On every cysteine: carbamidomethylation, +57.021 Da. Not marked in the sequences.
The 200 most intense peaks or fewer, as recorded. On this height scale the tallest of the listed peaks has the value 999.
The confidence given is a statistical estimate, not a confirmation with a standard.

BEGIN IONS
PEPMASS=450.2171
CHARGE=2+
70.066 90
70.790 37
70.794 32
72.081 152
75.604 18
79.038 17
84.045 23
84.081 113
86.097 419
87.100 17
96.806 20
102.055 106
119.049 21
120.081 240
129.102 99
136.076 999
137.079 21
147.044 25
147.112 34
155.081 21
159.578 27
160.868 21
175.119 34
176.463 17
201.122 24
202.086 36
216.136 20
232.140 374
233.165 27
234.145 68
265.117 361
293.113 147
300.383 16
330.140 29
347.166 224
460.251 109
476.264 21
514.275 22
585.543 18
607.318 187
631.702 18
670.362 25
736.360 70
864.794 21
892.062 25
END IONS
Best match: YEFLN[Deamidated]GR [very high]
Mods: deamidation on N5
Chemical formula: C41H58N10O13
Calculated mass: 898.4185 Da
Protein: Plasminogen (PLG, P00747)
Taxon: Homo sapiens
Observed mass: 898.420 Da
Explained peaks: 175.119 y1; 232.140 y2; 347.166 y3; 460.251 y4; 607.318 y5; 736.360 y6; 293.113 b2; 330.140 y3-NH3; 265.117 a2; 84.045 immonium E-H2O; 86.097 immonium L/I; 102.055 immonium E; 120.081 immonium F; 136.076 immonium Y; 87.100 immonium L/I M+1; 137.079 immonium Y M+1

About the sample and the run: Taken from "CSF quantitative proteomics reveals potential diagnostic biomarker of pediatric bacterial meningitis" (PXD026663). Organism of origin: Homo sapiens. Conditions of this sample: material: cerebrospinal fluid. Cleaved with trypsin. MS used: Q Exactive. Fragments with a clear isotope pattern were recalculated as singly charged ions.